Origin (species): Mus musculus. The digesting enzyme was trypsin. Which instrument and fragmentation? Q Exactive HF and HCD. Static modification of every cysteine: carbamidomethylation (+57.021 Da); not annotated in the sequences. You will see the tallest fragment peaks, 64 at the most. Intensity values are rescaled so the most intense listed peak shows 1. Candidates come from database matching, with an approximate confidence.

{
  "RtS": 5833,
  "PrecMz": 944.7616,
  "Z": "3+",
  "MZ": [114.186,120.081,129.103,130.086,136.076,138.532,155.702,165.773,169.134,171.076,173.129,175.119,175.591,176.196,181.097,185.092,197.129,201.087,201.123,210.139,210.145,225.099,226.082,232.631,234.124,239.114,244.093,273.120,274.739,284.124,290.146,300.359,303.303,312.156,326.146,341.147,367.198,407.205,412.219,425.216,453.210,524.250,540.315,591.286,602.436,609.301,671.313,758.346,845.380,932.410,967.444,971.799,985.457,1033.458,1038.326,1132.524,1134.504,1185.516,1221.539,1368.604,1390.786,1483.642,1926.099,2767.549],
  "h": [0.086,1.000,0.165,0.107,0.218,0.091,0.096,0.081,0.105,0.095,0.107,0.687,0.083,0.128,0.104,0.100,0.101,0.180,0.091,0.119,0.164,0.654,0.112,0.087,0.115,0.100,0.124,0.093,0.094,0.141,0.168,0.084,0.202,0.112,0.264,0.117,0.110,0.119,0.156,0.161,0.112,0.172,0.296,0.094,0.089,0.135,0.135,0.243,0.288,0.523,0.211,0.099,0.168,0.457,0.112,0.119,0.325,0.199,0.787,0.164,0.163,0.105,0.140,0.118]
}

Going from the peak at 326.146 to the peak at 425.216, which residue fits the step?
They sit 99.070 apart, and that matches valine (V) (residue mass 99.068).

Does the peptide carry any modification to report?
None.

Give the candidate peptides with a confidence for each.
SHTVTTTTSSFAENFSTTSSSFAYDR
Confidence in the match: 99%
Could also be: none

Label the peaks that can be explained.
Imm-F 120.081 | Imm-Y 136.076 | TV-28 internal 173.129 | y1 175.119 | AE internal 201.087 | TV internal 201.123 | b2 225.099 | EN-18 internal 226.082 | HT internal 239.114 | EN internal 244.093 | y2-17 273.120 | y2 290.146 | b3 326.146 | b4-18 407.205 | b4 425.216 | y3 453.210 | y4 524.250 | b6-18 609.301 | y5 671.313 | y6 758.346 | y7 845.380 | y8 932.410 | b10-18 985.457 | y9 1033.458 | b11-18 1132.524 | y10 1134.504 | y11 1221.539 | y12 1368.604

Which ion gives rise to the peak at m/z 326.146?
The ion b3 gives the peak at m/z 326.146; it corresponds to the first 3 residues (SHT), charge 1+.

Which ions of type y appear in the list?
y1, y2, y3, y4, y5, y6, y7, y8, y9, y10, y11 and y12.

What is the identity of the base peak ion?
That's Imm-F at m/z 120.081, in other words the immonium ion of phenylalanine.

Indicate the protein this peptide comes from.
CKLF-like MARVEL transmembrane domain-containing protein 8 (Cmtm8, Q9CZR4), residues 9 to 34.